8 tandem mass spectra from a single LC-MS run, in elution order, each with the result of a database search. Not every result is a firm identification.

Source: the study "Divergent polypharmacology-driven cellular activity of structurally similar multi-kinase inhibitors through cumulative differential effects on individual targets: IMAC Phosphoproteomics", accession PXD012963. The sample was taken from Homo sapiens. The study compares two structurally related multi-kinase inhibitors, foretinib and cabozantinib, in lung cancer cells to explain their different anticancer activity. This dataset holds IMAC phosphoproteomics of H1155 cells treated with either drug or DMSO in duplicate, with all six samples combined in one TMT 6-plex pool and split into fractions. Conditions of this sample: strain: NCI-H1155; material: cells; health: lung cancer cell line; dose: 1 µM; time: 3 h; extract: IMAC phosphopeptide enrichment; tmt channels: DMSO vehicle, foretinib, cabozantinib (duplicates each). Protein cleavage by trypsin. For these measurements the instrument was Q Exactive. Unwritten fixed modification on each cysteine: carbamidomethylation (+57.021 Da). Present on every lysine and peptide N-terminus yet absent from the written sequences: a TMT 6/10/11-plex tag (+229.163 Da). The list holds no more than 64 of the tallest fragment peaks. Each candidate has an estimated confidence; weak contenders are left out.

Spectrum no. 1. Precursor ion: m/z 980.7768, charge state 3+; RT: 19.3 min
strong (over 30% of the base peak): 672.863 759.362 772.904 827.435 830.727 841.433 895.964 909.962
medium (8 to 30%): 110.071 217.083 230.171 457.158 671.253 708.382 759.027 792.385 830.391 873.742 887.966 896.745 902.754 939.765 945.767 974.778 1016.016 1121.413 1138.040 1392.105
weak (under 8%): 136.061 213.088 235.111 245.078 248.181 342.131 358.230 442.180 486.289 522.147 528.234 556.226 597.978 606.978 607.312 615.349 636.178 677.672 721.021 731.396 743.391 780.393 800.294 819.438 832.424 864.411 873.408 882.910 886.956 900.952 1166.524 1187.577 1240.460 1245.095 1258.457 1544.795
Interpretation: QQQEKEDAEHHPDEDVDESES as its M+1 isotope - 99%
Modified residues: only the fixed ones | Chemical formula: C114[13C]8H185N31[15N]2O51 | From protein: Crooked neck-like protein 1 (CRNKL1, Q9BZJ0) | Measured neutral mass: 2939.309 Da (M+1 peak)
Explained peaks:
110.071 Imm-H
213.088 internal PD
217.083 y2-18
230.171 tag ion
245.078 internal ED
342.131 internal PDE
358.230 b1
457.158 internal PDED
486.289 b2
556.226 internal PDEDV
615.349 b6^2
671.253 internal PDEDVD
672.863 b7^2
708.382 b8^2
743.391 b4
772.904 b9^2
832.424 b10-18^2
841.433 b10^2
900.952 b11-18^2
909.962 b11^2
974.778 prec-17^3
1121.413 y10
1138.040 b15^2
1187.577 b16^2
1240.460 y11-18
1245.095 b17^2
1544.795 b9

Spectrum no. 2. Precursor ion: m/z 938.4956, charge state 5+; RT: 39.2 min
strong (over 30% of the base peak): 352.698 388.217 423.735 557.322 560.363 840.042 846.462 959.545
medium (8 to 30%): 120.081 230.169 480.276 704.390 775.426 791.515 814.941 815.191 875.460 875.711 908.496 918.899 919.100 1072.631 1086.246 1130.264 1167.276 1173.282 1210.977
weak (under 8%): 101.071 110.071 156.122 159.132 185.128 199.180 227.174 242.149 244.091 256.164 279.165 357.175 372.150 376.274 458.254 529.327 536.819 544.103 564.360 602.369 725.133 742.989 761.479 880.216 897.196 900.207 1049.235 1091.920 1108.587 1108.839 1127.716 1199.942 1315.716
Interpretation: GGNVFAALIQDQS[Phospho]EEEEEEEKHPPKPAKPEK as its M+2 isotope - 85%; alternatively GGNVFAALIQDQ[Deamidated]S[Phospho]EEEEEEEKHPPKPAKPEK as its M+1 isotope - 15%
A deamidated peptide is hard to tell from a heavier isotope of the unmodified one.
Modified residues: phosphorylation on S13 | Chemical formula: C190[13C]20H335N45[15N]5O67P | From protein: ATP-binding cassette sub-family F member 1 (ABCF1, Q8NE71) | Measured neutral mass: 4687.442 Da (M+2 peak)
Explained peaks (top candidate):
101.071 Imm-Q
110.071 Imm-H
120.081 Imm-F
185.128 internal AL
199.180 internal LI-28
227.174 internal LI
230.169 tag ion
242.149 internal IQ
244.091 internal QD
256.164 internal AAL
357.175 internal IQD
372.150 internal QDQ
376.274 y1
458.254 b3
529.327 a4
557.322 b4
560.363 y9^3
564.360 y6^2
602.369 y3
704.390 b5
725.133 y11^3
742.989 y7^2
775.426 b6
791.515 y8^2
840.042 y9^2
846.462 b7
897.196 y15^3
959.545 b8
1072.631 b9
1127.716 y6
1315.716 b11

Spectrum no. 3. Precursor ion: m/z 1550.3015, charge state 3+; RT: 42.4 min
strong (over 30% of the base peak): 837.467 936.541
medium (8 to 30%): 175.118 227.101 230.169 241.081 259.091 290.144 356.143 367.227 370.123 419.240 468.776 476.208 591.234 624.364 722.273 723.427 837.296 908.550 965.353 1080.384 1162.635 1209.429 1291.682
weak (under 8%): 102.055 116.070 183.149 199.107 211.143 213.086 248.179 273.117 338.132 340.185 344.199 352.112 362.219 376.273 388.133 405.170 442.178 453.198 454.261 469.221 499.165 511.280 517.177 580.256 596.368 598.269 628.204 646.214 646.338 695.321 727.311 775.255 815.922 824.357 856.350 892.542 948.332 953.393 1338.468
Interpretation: HSGLVNVPEEPIEEEEEEEEEEEEEEEEDQDMDADDR as its M+3 isotope - 99%
Modified residues: only the fixed ones | Chemical formula: C184[13C]4H282N45[15N]O89S | From protein: Nuclear cap-binding protein subunit 3 (NCBP3, Q53F19) | Measured neutral mass: 4647.883 Da (M+3 peak)
Explained peaks:
102.055 Imm-E
175.118 y1
183.149 internal PI-28
199.107 internal PE-28
211.143 internal PI
227.101 internal PE
230.169 tag ion
241.081 internal EE-18
259.091 internal EE
273.117 y2-17
290.144 y2
338.132 internal PEE-18
340.185 internal EPI
356.143 internal PEE
362.219 b5^2
367.227 b1
370.123 internal EEE-18
388.133 internal EEE
405.170 y3
419.240 b6^2
453.198 internal PEEP
454.261 b2
468.776 b7^2
476.208 y4
511.280 b3
517.177 internal EEEE
591.234 y5
596.368 a4
598.269 internal PIEEE
624.364 b4
646.338 b10^2
695.321 internal PEEPIE
722.273 y6
723.427 b5
727.311 internal PIEEEE
837.296 y7
837.467 b6
908.550 a7
936.541 b7
948.332 y8-17
965.353 y8
1080.384 y9
1162.635 b9
1209.429 y10
1291.682 b10
1338.468 y11

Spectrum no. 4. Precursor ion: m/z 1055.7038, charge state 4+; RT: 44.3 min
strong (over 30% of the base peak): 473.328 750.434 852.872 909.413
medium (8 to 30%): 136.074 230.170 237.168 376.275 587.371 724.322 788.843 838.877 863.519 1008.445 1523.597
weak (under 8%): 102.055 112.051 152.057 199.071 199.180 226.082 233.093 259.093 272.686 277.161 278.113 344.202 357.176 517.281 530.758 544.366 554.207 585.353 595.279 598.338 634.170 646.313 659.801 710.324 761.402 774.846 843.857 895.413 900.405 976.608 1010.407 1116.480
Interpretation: TGEEREEEEEEQIS[Phospho]ESES[Phospho]EDEENEIIYNPK as its M+2 isotope - 55%; alternatively TGEEREEEEEEQISES[Phospho]ES[Phospho]EDEENEIIYNPK as its M+2 isotope - 30%; alternatively TGEEREEEEEEQIS[Phospho]ES[Phospho]ESEDEENEIIYNPK as its M+2 isotope - 10%
These differ only in where the modification sits.
From protein: Splicing factor 3A subunit 3 (SF3A3, Q12874) | Measured neutral mass: 4218.786 Da (M+2 peak)
Explained peaks (top candidate):
102.055 Imm-E
136.074 Imm-Y
230.170 tag ion
237.168 y2^2
259.093 internal EE
278.113 internal YN
357.176 internal NEI
376.275 y1
473.328 y2
517.281 b3
530.758 b7^2
587.371 y3
595.279 b8^2
659.801 b9^2
724.322 b10^2
750.434 y4
788.843 b11^2
852.872 b12^2
863.519 y5
900.405 b13-18^2
909.413 b13^2
976.608 y6
1008.445 b15-98^2
1116.480 b17-98^2

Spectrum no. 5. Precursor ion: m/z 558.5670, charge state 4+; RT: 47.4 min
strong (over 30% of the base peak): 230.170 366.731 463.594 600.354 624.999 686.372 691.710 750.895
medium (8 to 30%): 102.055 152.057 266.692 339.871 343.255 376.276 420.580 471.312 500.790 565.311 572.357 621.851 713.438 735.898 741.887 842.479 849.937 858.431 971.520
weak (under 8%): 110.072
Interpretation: LQEIEELEREAERK as its M+1 isotope - 99%
Modified residues: only the fixed ones | Chemical formula: C90[13C]8H166N24[15N]2O32 | From protein: SRSF protein kinase 2 (SRPK2, P78362) | Measured neutral mass: 2230.239 Da (M+1 peak)
Explained peaks:
102.055 Imm-E
230.170 tag ion
266.692 y2^2
339.871 y6^3
343.255 b1
366.731 y4^2
376.276 y1
420.580 y8^3
463.594 y9^3
471.312 b2
500.790 y6-17^2
565.311 y7-17^2
572.357 a3
600.354 b3
621.851 y8-17^2
686.372 y9-17^2
713.438 b4
750.895 y10-17^2
842.479 b5
849.937 b12^2
971.520 b6

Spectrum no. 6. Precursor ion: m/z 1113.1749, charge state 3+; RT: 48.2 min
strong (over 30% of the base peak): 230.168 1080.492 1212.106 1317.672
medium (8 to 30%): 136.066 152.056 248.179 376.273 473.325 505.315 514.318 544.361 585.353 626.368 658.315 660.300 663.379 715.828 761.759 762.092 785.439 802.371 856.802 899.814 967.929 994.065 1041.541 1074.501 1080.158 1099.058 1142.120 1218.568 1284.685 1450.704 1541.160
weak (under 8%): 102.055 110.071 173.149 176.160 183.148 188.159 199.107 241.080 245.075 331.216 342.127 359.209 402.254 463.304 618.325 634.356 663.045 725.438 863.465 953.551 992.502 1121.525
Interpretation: TATDS[Phospho]DERIDDEIDTEVEETQEEK as its M+2 isotope - 95%
Modified residues: phosphorylation on S5 | Chemical formula: C127[13C]8H218N31[15N]2O62P | From protein: Zinc finger CCCH domain-containing protein 8 (ZC3H8, Q8N5P1) | Measured neutral mass: 3336.503 Da (M+2 peak)
Explained peaks:
102.055 Imm-E
230.168 tag ion
331.216 b1
376.273 y1
402.254 b2
505.315 y2
618.325 b4
634.356 y3
658.315 b10-98^2
715.828 b11-98^2
802.371 b6-98
863.465 y5
992.502 y6
1218.568 y18^2
1450.704 y10

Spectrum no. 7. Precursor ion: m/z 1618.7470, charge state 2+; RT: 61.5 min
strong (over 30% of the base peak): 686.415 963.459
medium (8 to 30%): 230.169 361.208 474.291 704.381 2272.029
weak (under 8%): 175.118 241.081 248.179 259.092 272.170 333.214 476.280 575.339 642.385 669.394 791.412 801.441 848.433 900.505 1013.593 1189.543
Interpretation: MLTESGDPEEEEEEEEELVDPLTTVR as its M+2 isotope - 99%
Modified residues: only the fixed ones | Chemical formula: C132[13C]4H217N30[15N]O57S | Measured neutral mass: 3235.479 Da (M+2 peak)
Explained peaks:
175.118 y1
230.169 tag ion
241.081 internal EE-18
259.092 internal EE
333.214 a1
361.208 b1
474.291 b2
476.280 y4
575.339 b3
669.394 y6-17
686.415 y6
704.381 b4
791.412 b5
801.441 y7
848.433 b6
900.505 y8
963.459 b7
1013.593 y9
1189.543 b9
2272.029 y19

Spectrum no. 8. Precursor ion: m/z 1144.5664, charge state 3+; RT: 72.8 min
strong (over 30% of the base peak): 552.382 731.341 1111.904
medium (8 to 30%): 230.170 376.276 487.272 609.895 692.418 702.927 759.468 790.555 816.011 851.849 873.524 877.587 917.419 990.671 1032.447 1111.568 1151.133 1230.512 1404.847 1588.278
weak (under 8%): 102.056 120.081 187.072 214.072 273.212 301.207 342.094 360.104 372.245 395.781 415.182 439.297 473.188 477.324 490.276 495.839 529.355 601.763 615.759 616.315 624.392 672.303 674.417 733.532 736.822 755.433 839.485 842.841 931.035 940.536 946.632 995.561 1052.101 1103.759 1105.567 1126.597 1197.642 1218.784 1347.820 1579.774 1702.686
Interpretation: AADEDWDS[Phospho]ELEDDLLGEDLLSGKK as its M+1 isotope - 99%
Modified residues: phosphorylation on S8 | Chemical formula: C137[13C]12H236N30[15N]3O56P | From protein: RNA-binding protein 33 (RBM33, Q96EV2) | Measured neutral mass: 3430.677 Da (M+1 peak)
Explained peaks:
102.056 Imm-E
187.072 internal AD
230.170 tag ion
273.212 a1
301.207 b1
342.094 internal DED-18
360.104 internal DED
372.245 b2
376.276 y1
395.781 y3^2
415.182 internal LGED
439.297 y4^2
473.188 internal LEDD
487.272 b3
495.839 y5^2
552.382 y6^2
609.895 y7^2
616.315 b4
674.417 y8^2
702.927 y9^2
731.341 b5
733.532 y2
759.468 y10^2
790.555 y3
816.011 y11^2
873.524 y12^2
877.587 y4
917.419 b6
931.035 y13^2
990.671 y5
995.561 y14^2
1032.447 b7
1052.101 y15^2
1103.759 y6
1111.568 prec-98^3
1111.904 prec-98^3+i
1151.133 y17-98^2
1218.784 y7
1230.512 b9-98
1347.820 y8
1404.847 y9
1702.686 b13-98